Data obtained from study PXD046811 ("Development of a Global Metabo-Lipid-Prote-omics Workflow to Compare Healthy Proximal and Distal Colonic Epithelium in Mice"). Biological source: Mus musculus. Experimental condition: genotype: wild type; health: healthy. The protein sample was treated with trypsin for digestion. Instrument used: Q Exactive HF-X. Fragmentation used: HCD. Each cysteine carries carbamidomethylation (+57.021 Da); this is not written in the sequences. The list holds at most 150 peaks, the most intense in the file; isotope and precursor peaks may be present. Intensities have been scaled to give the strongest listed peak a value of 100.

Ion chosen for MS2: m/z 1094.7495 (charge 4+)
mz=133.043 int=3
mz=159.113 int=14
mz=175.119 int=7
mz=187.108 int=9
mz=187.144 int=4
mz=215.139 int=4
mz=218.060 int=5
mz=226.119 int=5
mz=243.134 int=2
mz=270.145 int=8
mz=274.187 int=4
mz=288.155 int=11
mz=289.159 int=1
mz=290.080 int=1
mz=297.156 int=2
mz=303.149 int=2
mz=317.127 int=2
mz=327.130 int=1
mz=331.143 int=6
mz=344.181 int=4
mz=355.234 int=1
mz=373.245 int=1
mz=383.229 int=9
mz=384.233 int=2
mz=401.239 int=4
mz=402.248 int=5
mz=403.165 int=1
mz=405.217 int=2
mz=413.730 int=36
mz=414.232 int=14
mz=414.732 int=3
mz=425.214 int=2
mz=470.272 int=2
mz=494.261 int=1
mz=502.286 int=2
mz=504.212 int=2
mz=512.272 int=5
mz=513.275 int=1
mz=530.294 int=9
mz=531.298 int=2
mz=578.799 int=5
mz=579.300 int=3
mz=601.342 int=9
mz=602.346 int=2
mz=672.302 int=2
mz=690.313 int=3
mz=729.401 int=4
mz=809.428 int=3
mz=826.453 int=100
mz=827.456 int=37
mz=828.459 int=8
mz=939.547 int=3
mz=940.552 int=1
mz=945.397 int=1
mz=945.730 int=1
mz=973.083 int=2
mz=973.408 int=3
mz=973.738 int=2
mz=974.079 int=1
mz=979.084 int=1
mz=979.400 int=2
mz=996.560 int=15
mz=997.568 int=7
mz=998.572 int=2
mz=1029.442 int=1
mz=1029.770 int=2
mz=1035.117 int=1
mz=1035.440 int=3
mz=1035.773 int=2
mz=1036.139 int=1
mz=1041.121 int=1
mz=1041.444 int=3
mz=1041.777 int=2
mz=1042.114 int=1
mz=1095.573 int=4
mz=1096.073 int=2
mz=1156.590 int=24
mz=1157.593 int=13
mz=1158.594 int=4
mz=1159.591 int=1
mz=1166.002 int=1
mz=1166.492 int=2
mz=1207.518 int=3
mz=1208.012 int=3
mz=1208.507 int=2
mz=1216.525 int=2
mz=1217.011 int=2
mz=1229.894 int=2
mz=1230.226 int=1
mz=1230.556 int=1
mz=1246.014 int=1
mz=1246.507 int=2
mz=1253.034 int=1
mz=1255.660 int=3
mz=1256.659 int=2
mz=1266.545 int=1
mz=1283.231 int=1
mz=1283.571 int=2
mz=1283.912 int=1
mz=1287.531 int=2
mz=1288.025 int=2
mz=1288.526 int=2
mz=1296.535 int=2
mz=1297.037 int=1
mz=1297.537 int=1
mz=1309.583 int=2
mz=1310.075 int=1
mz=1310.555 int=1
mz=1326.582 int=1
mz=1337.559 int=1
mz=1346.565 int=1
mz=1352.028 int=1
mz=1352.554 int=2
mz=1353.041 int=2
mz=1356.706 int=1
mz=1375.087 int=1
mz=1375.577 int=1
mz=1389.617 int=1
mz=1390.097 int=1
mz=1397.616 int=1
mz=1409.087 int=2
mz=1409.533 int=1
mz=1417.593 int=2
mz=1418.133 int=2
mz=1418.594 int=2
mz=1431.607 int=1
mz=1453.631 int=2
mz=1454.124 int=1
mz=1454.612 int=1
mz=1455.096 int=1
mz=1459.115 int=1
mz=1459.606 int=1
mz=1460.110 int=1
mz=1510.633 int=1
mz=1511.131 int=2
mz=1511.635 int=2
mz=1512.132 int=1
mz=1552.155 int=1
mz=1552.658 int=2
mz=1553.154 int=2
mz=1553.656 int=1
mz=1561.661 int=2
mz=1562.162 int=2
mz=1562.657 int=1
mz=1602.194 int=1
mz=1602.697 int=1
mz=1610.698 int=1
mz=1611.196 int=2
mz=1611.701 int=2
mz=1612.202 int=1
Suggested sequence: SVTLECPDGSELSHTYTHIESCLCQDTVCGLPQAQQVR - 99%
Modified residues: only the fixed ones
Formula: C180H287N53O66S4
Calculated monoisotopic mass: 4374.9614 Da
Precursor error: +1.7 ppm
Protein match: Mucin-2 (Muc2, Q80Z19)
Order not fixed by the main ion series: S1-V2, E5-C6, P7-H18, I19-D26, A34-Q35
Peak annotations:
- y(1), 175.12
- y(2), 274.19
- y(3), 402.25
- y(5), 601.34
- y(6), 729.40
- y(7), 826.45
- y(7)++, 413.73
- y(8)++, 470.27
- y(9), 996.56
- y(10), 1156.59
- y(10)++, 578.80
- y(11), 1255.66
- y(12), 1356.71
- b(2), 187.11
- b(3), 288.16
- b(4), 401.24
- b(6), 690.31
- b(18)+++, 672.30
- b(26)++, 1510.63
- b(28)++, 1610.70
- b(32)+++, 1216.53
- y(3)-H2O, 384.23
- y(7)-NH3, 809.43
- y(7)-NH3++, 405.22
- b(3)-H2O, 270.15
- b(4)-H2O, 383.23
- b(5)-H2O, 512.27
- b(27)-H2O++, 1552.16
- a(2), 159.11
- a(4), 373.25
- TL-CO internal, 187.14
- TL internal, 215.14
- CG internal, 218.06
- PQ internal, 226.12
- LE internal, 243.13
- EC internal, 290.08
- PQA internal, 297.16
- VCG internal, 317.13
- CGL internal, 331.14
- TLE internal, 344.18
- LEC internal, 403.17
- PQAQ internal, 425.21
- TLEC internal, 504.21
- immonium C(cam), 133.04
- b(3) isotope, 289.16
- y(7)++ isotope, 414.23
- y(7)++ 2nd isotope, 414.73
- b(5)-H2O isotope, 513.28
- y(10)++ isotope, 579.30
- y(5) isotope, 602.35
- y(7) isotope, 827.46
- y(7) 2nd isotope, 828.46
- y(9) isotope, 997.57
- y(9) 2nd isotope, 998.57
- y(10) isotope, 1157.59
- y(10) 2nd isotope, 1158.59
- y(10) 3rd isotope, 1159.59
- y(11) isotope, 1256.66
- b(26)++ isotope, 1511.13
- b(26)++ 2nd isotope, 1511.64
- b(26)++ 3rd isotope, 1512.13
- b(27)-H2O++ isotope, 1552.66
- b(27)-H2O++ 2nd isotope, 1553.15
- b(27)-H2O++ 3rd isotope, 1553.66
- b(28)++ isotope, 1611.20
- b(28)++ 2nd isotope, 1611.70
- b(28)++ 3rd isotope, 1612.20